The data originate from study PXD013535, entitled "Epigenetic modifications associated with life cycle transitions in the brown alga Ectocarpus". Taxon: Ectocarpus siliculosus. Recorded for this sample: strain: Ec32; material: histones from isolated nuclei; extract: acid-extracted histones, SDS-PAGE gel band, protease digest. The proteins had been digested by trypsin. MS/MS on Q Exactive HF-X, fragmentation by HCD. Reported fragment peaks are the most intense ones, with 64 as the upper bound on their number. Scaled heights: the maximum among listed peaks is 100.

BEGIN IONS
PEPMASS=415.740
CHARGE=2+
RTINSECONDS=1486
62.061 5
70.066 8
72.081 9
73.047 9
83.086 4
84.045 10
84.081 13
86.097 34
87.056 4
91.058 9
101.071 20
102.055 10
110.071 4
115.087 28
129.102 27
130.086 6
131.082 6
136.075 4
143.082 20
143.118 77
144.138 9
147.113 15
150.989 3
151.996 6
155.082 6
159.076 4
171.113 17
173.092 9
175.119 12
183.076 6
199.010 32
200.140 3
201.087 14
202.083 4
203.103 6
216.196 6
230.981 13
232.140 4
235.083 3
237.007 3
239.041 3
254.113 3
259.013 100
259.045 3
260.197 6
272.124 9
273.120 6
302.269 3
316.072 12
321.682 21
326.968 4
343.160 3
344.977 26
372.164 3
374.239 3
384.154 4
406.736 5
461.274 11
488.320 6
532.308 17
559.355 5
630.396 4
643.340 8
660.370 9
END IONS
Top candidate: GLQASNIK, 90%
PTMs: none; Molecular formula: C35H63N11O12; Calculated monoisotopic mass: 829.4658 Da; Precursor neutral mass: 829.465 Da; Residues whose order the peaks leave open: G1-L2
Ions assigned: 147.113 [y1], 260.197 [y2], 374.239 [y3], 461.274 [y4], 532.308 [y5], 660.370 [y6], 171.113 [b2], 129.102 [y1-H2O], 130.086 [y1-NH3], 643.340 [y6-NH3], 321.682 [y6-H2O^2], 143.118 [a2], 406.736 [precursor-H2O^2], 273.120 [int(ASN)], 84.045 [immonium Q-NH3], 84.081 [immonium K-NH3], 86.097 [immonium L/I], 87.056 [immonium N], 101.071 [immonium Q]
Apparently also in the isolation window: AAEAAEAAAAAAKK (3+), giving 143.082 [b2], 272.124 [b3], 343.160 [b4], 488.320 [y5], 559.355 [y6], 630.396 [y7]